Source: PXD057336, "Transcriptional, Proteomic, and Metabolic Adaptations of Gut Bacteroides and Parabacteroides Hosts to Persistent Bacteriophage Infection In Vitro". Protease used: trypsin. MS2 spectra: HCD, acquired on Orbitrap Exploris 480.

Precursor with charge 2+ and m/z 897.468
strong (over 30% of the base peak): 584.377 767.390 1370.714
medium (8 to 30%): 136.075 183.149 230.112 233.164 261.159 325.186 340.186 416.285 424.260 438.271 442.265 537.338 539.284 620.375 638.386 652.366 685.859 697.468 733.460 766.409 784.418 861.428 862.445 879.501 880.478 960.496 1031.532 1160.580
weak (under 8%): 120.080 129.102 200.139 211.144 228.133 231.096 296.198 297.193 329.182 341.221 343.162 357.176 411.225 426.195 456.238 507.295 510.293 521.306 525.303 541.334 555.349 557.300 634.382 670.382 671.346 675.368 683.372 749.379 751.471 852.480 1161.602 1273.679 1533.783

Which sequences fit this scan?
FLYPLEAVGEGDTALAK (high)

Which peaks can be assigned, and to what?
675.368: y7
861.428: y9
960.496: y10
1031.532: y11
1160.580: y12
1370.714: y14
685.859: y14(2+)
1533.783: y15
767.390: y15(2+)
261.159: b2
129.102: y1-H2O
200.139: y2-H2O
233.164: a2
228.133: int AVG
340.186: int PLE
343.162: int VGEG
357.176: int EAVG
411.225: int PLEA
510.293: int PLEAV
120.080: imm. F
136.075: imm. Y

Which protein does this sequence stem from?
Noncanonical pyrimidine nucleotidase, YjjG family (DWX27_11255, A0A3E4KSY5, Bacteroides intestinalis), residues 74 to 90 (other genes whose proteins hold it: 1).

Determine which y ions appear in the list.
y7, y9, y10, y11, y12, y14 and y15.